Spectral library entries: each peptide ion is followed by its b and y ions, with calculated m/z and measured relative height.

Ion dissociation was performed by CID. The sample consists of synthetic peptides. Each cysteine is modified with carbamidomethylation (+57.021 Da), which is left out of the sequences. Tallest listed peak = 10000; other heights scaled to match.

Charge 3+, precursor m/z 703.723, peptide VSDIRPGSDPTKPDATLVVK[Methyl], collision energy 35
BEGIN PEAKS
pic 428.761 / 300 <y(8)^2>
pic 492.808 / 900 <y(9)^2>
pic 543.332 / 100 <y(10)^2>
pic 563.280 / 100 <b(11)^2>
pic 571.320 / 500 <b(5)>
pic 573.397 / 100 <y(5)>
pic 591.858 / 10000 <y(11)^2>
pic 627.328 / 400 <b(12)^2>
pic 644.434 / 500 <y(6)>
pic 649.372 / 100 <y(12)^2>
pic 668.373 / 100 <b(6)>
pic 675.854 / 300 <b(13)^2>
pic 733.368 / 200 <b(14)^2>
pic 759.461 / 300 <y(7)>
pic 769.925 / 200 <y(15)^2>
pic 812.426 / 100 <b(8)>
pic 847.975 / 100 <y(16)^2>
pic 856.514 / 4800 <y(8)>
pic 925.486 / 500 <b(18)^2>
pic 927.453 / 6401 <b(9)>
pic 962.031 / 200 <y(18)^2>
pic 984.609 / 300 <y(9)>
pic 1005.547 / 200 <y(19)^2>
pic 1125.553 / 900 <b(11)>
pic 1253.648 / 100 <b(12)>
END PEAKS

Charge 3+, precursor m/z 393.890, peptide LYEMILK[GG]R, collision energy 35
BEGIN PEAKS
pic 175.119 / 1000 <y(1)>
pic 209.132 / 400 <y(2)^2>
pic 265.674 / 2800 <y(3)^2>
pic 277.155 / 3301 <b(2)>
pic 322.216 / 800 <y(4)^2>
pic 387.736 / 1200 <y(5)^2>
pic 406.197 / 800 <b(3)>
pic 417.257 / 4900 <y(2)>
pic 452.258 / 6001 <y(6)^2>
pic 503.276 / 200 <b(7)^2>
pic 530.341 / 4900 <y(3)>
pic 533.789 / 10000 <y(7)^2>
pic 537.238 / 2400 <b(4)>
pic 643.425 / 1100 <y(4)>
pic 650.322 / 2500 <b(5)>
pic 763.406 / 200 <b(6)>
pic 774.465 / 300 <y(5)>
END PEAKS

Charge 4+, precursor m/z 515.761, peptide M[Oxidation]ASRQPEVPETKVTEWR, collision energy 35
BEGIN PEAKS
pic 175.119 / 667 <y(1)>
pic 219.080 / 667 <b(2)>
pic 296.148 / 1000 <y(4)^2>
pic 345.682 / 667 <y(5)^2>
pic 361.198 / 3000 <y(2)>
pic 382.536 / 6001 <y(9)^3>
pic 408.687 / 2666 <b(7)^2>
pic 409.730 / 1333 <y(6)^2>
pic 457.563 / 667 <b(12)^3>
pic 458.221 / 4333 <b(8)^2>
pic 460.253 / 7334 <y(7)^2>
pic 462.213 / 333 <b(4)>
pic 490.241 / 667 <y(3)>
pic 490.924 / 3333 <y(12)^3>
pic 506.748 / 6333 <b(9)^2>
pic 567.282 / 667 <b(15)^3>
pic 571.269 / 1333 <b(10)^2>
pic 573.301 / 10000 <y(9)^2>
pic 585.644 / 1333 <y(14)^3>
pic 590.271 / 1333 <b(5)>
pic 591.289 / 1666 <y(4)>
pic 614.655 / 6333 <y(15)^3>
pic 622.835 / 4333 <y(10)^2>
pic 629.309 / 333 <b(16)^3>
pic 638.334 / 3333 <y(16)^3>
pic 687.324 / 1000 <b(6)>
pic 690.357 / 1666 <y(5)>
pic 735.883 / 2000 <y(12)^2>
pic 785.898 / 667 <b(14)^2>
pic 816.367 / 1000 <b(7)>
pic 915.435 / 1666 <b(8)>
END PEAKS

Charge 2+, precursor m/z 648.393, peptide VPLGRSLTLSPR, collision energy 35
BEGIN PEAKS
pic 197.128 / 606 <b(2)>
pic 272.172 / 2424 <y(2)>
pic 310.213 / 606 <b(3)>
pic 359.204 / 2424 <y(3)>
pic 362.229 / 303 <b(7)^2>
pic 367.234 / 606 <b(4)>
pic 387.229 / 1515 <y(7)^2>
pic 465.280 / 909 <y(8)^2>
pic 469.295 / 303 <b(9)^2>
pic 472.288 / 1818 <y(4)>
pic 493.791 / 2122 <y(9)^2>
pic 512.811 / 606 <b(10)^2>
pic 523.335 / 3030 <b(5)>
pic 550.333 / 1515 <y(10)^2>
pic 561.338 / 1212 <b(11)^2>
pic 573.336 / 6060 <y(5)>
pic 598.859 / 5757 <y(11)^2>
pic 610.367 / 1212 <b(6)>
pic 686.420 / 2727 <y(6)>
pic 723.451 / 1515 <b(7)>
pic 773.452 / 10000 <y(7)>
pic 824.499 / 1212 <b(8)>
pic 937.583 / 5151 <b(9)>
pic 986.574 / 606 <y(9)>
pic 1024.615 / 10000 <b(10)>
pic 1121.668 / 1818 <b(11)>
END PEAKS

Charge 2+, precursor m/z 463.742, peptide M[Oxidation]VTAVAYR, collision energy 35
BEGIN PEAKS
pic 175.119 / 200 <y(1)>
pic 247.111 / 3899 <b(2)>
pic 338.182 / 900 <y(2)>
pic 340.690 / 100 <y(6)^2>
pic 348.159 / 1300 <b(3)>
pic 390.224 / 200 <y(7)^2>
pic 409.219 / 3501 <y(3)>
pic 419.196 / 800 <b(4)>
pic 508.288 / 2000 <y(4)>
pic 518.264 / 1000 <b(5)>
pic 579.325 / 2900 <y(5)>
pic 589.301 / 400 <b(6)>
pic 680.373 / 10000 <y(6)>
pic 752.365 / 200 <b(7)>
pic 779.441 / 300 <y(7)>
END PEAKS

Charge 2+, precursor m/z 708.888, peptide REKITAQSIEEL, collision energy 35
BEGIN PEAKS
pic 286.151 / 222 <b(2)>
pic 390.187 / 222 <y(3)>
pic 414.246 / 555 <b(3)>
pic 457.756 / 333 <b(8)^2>
pic 503.271 / 111 <y(4)>
pic 514.298 / 555 <b(9)^2>
pic 527.330 / 1222 <b(4)>
pic 578.820 / 1666 <b(10)^2>
pic 590.303 / 444 <y(5)>
pic 628.378 / 889 <b(5)>
pic 643.341 / 10000 <b(11)^2>
pic 699.415 / 4888 <b(6)>
pic 789.399 / 111 <y(7)>
pic 827.473 / 1888 <b(7)>
pic 890.447 / 222 <y(8)>
pic 914.505 / 333 <b(8)>
pic 1003.531 / 111 <y(9)>
pic 1027.589 / 1777 <b(9)>
pic 1156.632 / 555 <b(10)>
END PEAKS

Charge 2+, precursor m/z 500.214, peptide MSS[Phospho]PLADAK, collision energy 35
BEGIN PEAKS
pic 147.113 / 400 <y(1)>
pic 202.611 / 300 <y(4)^2>
pic 218.150 / 7100 <y(2)>
pic 219.080 / 4600 <b(2)>
pic 259.153 / 300 <y(5)^2>
pic 307.679 / 800 <y(6)^2>
pic 333.177 / 3899 <y(3)>
pic 386.078 / 5801 <b(3)>
pic 391.178 / 900 <y(7)^2>
pic 404.214 / 3101 <y(4)>
pic 434.694 / 1801 <y(8)^2>
pic 483.131 / 8799 <b(4)>
pic 517.298 / 1700 <y(5)>
pic 596.215 / 700 <b(5)>
pic 614.351 / 10000 <y(6)>
pic 667.252 / 1300 <b(6)>
pic 781.349 / 5098 <y(7)>
pic 782.279 / 6602 <b(7)>
pic 853.316 / 900 <b(8)>
pic 868.381 / 5498 <y(8)>
END PEAKS

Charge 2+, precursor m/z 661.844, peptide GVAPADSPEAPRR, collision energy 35
BEGIN PEAKS
pic 363.206 / 200 <y(6)^2>
pic 406.722 / 10000 <y(7)^2>
pic 428.273 / 500 <y(3)>
pic 464.236 / 300 <y(8)^2>
pic 499.310 / 2100 <y(4)>
pic 511.251 / 800 <b(6)>
pic 548.281 / 2900 <y(10)^2>
pic 583.799 / 700 <y(11)^2>
pic 598.283 / 400 <b(7)>
pic 628.353 / 200 <y(5)>
pic 725.405 / 400 <y(6)>
pic 812.437 / 4099 <y(7)>
pic 824.378 / 700 <b(9)>
pic 927.464 / 200 <y(8)>
pic 1095.554 / 200 <y(10)>
pic 1148.569 / 400 <b(12)>
pic 1166.591 / 400 <y(11)>
END PEAKS

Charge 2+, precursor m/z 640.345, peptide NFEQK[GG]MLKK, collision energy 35
BEGIN PEAKS
pic 260.170 / 400 <y(4)^2>
pic 262.119 / 1200 <b(2)>
pic 275.208 / 700 <y(2)>
pic 381.239 / 600 <y(5)^2>
pic 388.292 / 2600 <y(3)>
pic 391.161 / 1000 <b(3)>
pic 445.268 / 400 <y(6)^2>
pic 446.703 / 300 <b(6)^2>
pic 503.245 / 1100 <b(7)^2>
pic 509.789 / 2300 <y(7)^2>
pic 519.332 / 2700 <y(4)>
pic 567.292 / 1000 <b(8)^2>
pic 583.324 / 10000 <y(8)^2>
pic 761.470 / 2600 <y(5)>
pic 889.529 / 2100 <y(6)>
pic 892.398 / 800 <b(6)>
pic 1005.482 / 2100 <b(7)>
pic 1018.571 / 2400 <y(7)>
pic 1133.577 / 1899 <b(8)>
END PEAKS

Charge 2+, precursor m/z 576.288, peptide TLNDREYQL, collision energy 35
BEGIN PEAKS
pic 215.139 / 1899 <b(2)>
pic 260.160 / 1300 <y(2)>
pic 329.182 / 100 <b(3)>
pic 423.224 / 700 <y(3)>
pic 444.209 / 600 <b(4)>
pic 446.712 / 700 <b(7)^2>
pic 469.222 / 900 <y(7)^2>
pic 510.741 / 10000 <b(8)^2>
pic 525.764 / 200 <y(8)^2>
pic 552.266 / 300 <y(4)>
pic 600.310 / 500 <b(5)>
pic 708.367 / 500 <y(5)>
pic 729.353 / 1400 <b(6)>
pic 823.394 / 800 <y(6)>
pic 892.416 / 5898 <b(7)>
pic 937.437 / 5400 <y(7)>
pic 1020.474 / 1000 <b(8)>
END PEAKS

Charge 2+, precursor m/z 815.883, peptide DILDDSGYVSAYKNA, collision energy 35
BEGIN PEAKS
pic 332.193 / 1852 <y(3)>
pic 342.202 / 370 <b(3)>
pic 486.743 / 926 <y(9)^2>
pic 495.256 / 2037 <y(4)>
pic 566.293 / 1666 <y(5)>
pic 572.256 / 926 <b(5)>
pic 587.772 / 370 <y(11)^2>
pic 653.325 / 7964 <y(6)>
pic 659.288 / 741 <b(6)>
pic 701.828 / 7593 <y(13)^2>
pic 714.338 / 2407 <b(13)^2>
pic 716.310 / 185 <b(7)>
pic 752.394 / 5928 <y(7)>
pic 758.370 / 2964 <y(14)^2>
pic 771.360 / 10000 <b(14)^2>
pic 879.373 / 2593 <b(8)>
pic 972.479 / 1482 <y(9)>
pic 978.441 / 7222 <b(9)>
pic 1059.510 / 1482 <y(10)>
pic 1065.474 / 2407 <b(10)>
pic 1136.511 / 1482 <b(11)>
pic 1174.537 / 555 <y(11)>
pic 1289.564 / 1852 <y(12)>
pic 1299.574 / 5371 <b(12)>
pic 1402.649 / 555 <y(13)>
pic 1427.669 / 1852 <b(13)>
END PEAKS

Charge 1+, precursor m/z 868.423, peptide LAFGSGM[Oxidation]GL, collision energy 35
BEGIN PEAKS
pic 336.159 / 300 <y(3)>
pic 393.180 / 400 <y(4)>
pic 476.250 / 400 <b(5)>
pic 480.212 / 700 <y(5)>
pic 533.272 / 400 <b(6)>
pic 537.234 / 2400 <y(6)>
pic 680.307 / 1801 <b(7)>
pic 684.302 / 10000 <y(7)>
pic 737.329 / 5400 <b(8)>
pic 755.339 / 1801 <y(8)>
END PEAKS